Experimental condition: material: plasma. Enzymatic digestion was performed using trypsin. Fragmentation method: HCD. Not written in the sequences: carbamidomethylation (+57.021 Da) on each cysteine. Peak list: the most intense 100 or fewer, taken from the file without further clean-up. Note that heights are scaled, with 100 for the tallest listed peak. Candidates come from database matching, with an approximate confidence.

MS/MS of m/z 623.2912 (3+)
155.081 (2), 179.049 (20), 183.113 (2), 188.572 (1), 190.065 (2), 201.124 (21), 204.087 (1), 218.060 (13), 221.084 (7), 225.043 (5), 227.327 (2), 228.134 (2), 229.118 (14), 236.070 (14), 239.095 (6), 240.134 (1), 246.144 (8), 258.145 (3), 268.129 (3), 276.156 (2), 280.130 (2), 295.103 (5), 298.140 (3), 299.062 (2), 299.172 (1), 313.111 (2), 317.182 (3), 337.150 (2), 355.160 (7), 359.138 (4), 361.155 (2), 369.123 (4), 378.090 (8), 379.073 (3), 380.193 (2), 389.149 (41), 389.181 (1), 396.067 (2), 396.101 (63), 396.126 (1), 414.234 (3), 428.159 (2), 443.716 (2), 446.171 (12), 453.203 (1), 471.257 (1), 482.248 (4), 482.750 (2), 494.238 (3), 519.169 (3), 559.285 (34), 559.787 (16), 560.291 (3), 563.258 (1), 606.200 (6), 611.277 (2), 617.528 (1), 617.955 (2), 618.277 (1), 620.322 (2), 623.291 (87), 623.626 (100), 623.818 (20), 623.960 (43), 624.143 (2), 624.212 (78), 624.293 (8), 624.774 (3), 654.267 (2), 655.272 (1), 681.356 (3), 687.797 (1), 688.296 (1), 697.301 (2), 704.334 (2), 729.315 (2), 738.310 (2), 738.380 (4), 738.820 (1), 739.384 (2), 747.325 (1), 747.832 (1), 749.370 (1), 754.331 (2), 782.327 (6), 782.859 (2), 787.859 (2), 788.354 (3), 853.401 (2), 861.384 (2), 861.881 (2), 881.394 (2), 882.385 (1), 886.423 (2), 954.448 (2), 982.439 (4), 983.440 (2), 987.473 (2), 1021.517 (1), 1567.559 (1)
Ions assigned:
y2 +EK: 276.156
y6: 620.322
y7 +E: 749.370
y8 +H: 886.423
y8(2+): 443.716
y9 +T: 987.473
b4: 494.238
b5 +C: 654.267
b6 +Q: 782.327
b7 +V: 881.394
b8 +T: 982.439
b13(2+): 747.325
b15(2+) +VE: 861.384
y2-H2O: 258.145
b12-H2O(2+): 687.797
b13-H2O(2+): 738.310
b14-H2O(2+): 787.859
b14-NH3(2+): 788.354
a6: 754.331
a7: 853.401
a8: 954.448
prec(3+): 623.291
prec(3+) 13C: 623.626
prec(3+) 13C2: 623.960
prec(3+) 13C3: 624.293
b5 13C: 655.272
b12-H2O(2+) 13C: 688.296
b13(2+) 13C: 747.832
b15(2+) 13C: 861.881
b8 13C: 983.440
Plausible peptides:
1. RSYSCQVTHEGSTVEK, 90%
Formula: C76H122N24O29S
Calculated mass: 1866.8530 Da
Explained intensity: 37%
Cleavages seen: 10 of 15
Measured neutral mass: 1866.852 Da
Specificity: one end was not made by the enzyme